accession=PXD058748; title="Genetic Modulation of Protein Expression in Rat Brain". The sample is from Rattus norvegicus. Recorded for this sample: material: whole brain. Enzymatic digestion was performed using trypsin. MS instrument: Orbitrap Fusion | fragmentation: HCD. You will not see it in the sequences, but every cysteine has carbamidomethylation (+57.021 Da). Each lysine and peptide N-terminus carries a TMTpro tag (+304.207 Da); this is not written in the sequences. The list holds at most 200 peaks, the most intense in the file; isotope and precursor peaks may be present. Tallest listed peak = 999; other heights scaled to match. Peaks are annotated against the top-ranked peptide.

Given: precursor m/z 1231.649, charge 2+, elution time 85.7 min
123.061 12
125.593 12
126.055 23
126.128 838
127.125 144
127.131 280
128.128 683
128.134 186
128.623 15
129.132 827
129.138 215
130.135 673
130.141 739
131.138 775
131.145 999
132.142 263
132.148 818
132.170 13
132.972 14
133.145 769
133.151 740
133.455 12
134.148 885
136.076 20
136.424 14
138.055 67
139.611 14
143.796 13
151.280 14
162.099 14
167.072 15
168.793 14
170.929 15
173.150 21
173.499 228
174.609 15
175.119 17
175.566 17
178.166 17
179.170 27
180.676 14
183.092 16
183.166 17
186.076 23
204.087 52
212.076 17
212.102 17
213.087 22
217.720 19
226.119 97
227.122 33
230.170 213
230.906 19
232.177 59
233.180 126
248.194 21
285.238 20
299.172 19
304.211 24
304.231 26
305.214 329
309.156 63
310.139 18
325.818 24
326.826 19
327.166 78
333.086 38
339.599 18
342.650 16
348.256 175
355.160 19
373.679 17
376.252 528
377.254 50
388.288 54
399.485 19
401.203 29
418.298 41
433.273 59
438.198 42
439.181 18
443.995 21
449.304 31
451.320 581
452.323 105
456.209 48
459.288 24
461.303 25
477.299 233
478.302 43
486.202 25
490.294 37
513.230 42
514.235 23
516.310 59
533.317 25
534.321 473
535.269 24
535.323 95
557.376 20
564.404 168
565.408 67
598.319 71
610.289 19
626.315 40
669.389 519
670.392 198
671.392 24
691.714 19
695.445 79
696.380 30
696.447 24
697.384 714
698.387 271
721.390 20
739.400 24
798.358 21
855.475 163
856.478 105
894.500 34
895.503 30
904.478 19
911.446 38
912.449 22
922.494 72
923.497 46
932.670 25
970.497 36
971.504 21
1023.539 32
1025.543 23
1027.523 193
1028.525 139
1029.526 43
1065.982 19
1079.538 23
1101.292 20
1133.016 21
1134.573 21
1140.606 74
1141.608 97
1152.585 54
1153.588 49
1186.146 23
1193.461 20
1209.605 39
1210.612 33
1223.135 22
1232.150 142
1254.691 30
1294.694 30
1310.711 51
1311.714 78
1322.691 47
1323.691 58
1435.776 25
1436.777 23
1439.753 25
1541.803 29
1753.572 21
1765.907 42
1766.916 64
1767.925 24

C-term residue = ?
Lysine, written K.

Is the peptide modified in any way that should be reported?
No, none to report.

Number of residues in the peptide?
A total of 17 residues.

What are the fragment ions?
451.320  y1 +K
564.404  y2 +L
695.445  y3 +M
855.475  y4 +C
970.497  y5 +D
1027.523  y6 +G
1140.606  y7 +L
1310.711  y9 +GL
1439.753  y10 +E
1765.907  y13 +PQT
376.252  b1 +A
477.299  b2 +T
534.321  b3 +G
697.384  b4 +Y
922.494  b6 +PQ
1023.539  b7 +T
1152.585  b8 +E
1209.605  b9 +G
1322.691  b10 +L
1435.776  b11 +L
459.288  b2-H2O
516.310  b3-H2O
904.478  b6-H2O
1134.573  b8-H2O
348.256  a1
449.304  a2
669.389  a4
894.500  a6
1294.694  a10
1223.135  prec-NH3^2+
226.119  internal-PQ
309.156  internal-PQT-H2O
327.166  internal-PQT
333.086  internal-GDC
401.203  internal-TEGL
456.209  internal-PQTE
513.230  internal-PQTEG
626.315  internal-PQTEGL
136.076  Y immonium
305.214  tag ion
126.128  tag reporter
127.125  tag reporter
127.131  tag reporter
128.128  tag reporter
128.134  tag reporter
129.132  tag reporter
129.138  tag reporter
130.135  tag reporter
130.141  tag reporter
131.138  tag reporter
131.145  tag reporter
132.142  tag reporter
132.148  tag reporter
133.145  tag reporter
133.151  tag reporter
134.148  tag reporter
227.122  internal-PQ isotope
377.254  b1 isotope
452.323  y1 isotope
478.302  b2 isotope
514.235  internal-PQTEG isotope
535.323  b3 isotope
565.408  y2 isotope
670.392  a4 isotope
671.392  a4 2nd isotope
696.447  y3 isotope
698.387  b4 isotope
856.478  y4 isotope
895.503  a6 isotope
923.497  b6 isotope
971.504  y5 isotope
1028.525  y6 isotope
1029.526  y6 2nd isotope
1141.608  y7 isotope
1153.588  b8 isotope
1210.612  b9 isotope
1311.714  y9 isotope
1323.691  b10 isotope
1436.777  b11 isotope
1766.916  y13 isotope
1767.925  y13 2nd isotope

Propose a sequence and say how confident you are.
ATGYPQTEGLLGDCMLK
Conf.: 99%